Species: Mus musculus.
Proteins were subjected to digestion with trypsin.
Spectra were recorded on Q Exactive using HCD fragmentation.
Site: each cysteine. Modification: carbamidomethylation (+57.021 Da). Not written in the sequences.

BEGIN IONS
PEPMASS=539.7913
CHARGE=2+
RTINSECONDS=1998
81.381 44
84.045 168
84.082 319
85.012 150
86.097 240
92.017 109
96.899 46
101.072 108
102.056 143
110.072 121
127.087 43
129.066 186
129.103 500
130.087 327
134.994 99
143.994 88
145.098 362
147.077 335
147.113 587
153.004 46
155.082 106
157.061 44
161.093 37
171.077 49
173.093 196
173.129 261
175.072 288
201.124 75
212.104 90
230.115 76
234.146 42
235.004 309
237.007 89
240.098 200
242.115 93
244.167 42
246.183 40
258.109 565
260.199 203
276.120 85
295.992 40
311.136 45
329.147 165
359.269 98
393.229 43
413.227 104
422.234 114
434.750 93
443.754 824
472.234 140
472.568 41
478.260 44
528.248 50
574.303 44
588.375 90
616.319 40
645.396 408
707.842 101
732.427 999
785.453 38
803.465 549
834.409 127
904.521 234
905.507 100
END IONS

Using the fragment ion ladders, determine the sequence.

The precursor, m/z 539.7913 with charge state 2+, has neutral mass 1077.568 Da.

The y-ion series, read from the C-terminus, with a start of 19.018 (water plus a proton):
y1 147.113: +128.095 = K
y2 260.199: +113.086 = L/I
y3 359.269: +99.070 = V
y5 588.375: +229.106 = a gap, perhaps Q + T
y6 645.396: +57.021 = G
y7 732.427: +87.031 = S
y8 803.465: +71.038 = A
y9 904.521: +101.056 = T
Gap from the last y ion to MH+: 174.05 = a gap consistent with S + S

b ions, from the N-terminus, starting at a proton (1.007):
b2 175.072: +174.065 = a gap consistent with S + S
b3 276.120: +101.048 = T

So far the sequence reads <174.065>TASG<229.106>VLK, with masses in place of the unread parts. Any L could be I.

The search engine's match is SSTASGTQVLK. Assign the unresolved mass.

174.065: SS, 174.064 by calculation
229.106: TQ, 229.106 by calculation
The peptide's calculated mass is 1077.567 Da.

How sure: very high, 99%
Peak annotations: 84.045 imm Q-NH3, 84.082 imm K-NH3, 86.097 imm L/I, 101.072 imm Q, 129.103 y1-H2O, 130.087 y1-NH3, 145.098 int TA-CO, 147.077 a2, 147.113 y1, 155.082 int TA-H2O, 157.061 b2-H2O, 173.093 int TA, 175.072 b2, 212.104 int TQ-H2O, 230.115 int TQ, 258.109 b3-H2O, 260.199 y2, 276.120 b3, 329.147 b4-H2O, 359.269 y3, 393.229 y8-H2O²⁺, 443.754 y9-H2O²⁺, 588.375 y5, 645.396 y6, 732.427 y7, 785.453 y8-H2O, 803.465 y8, 904.521 y9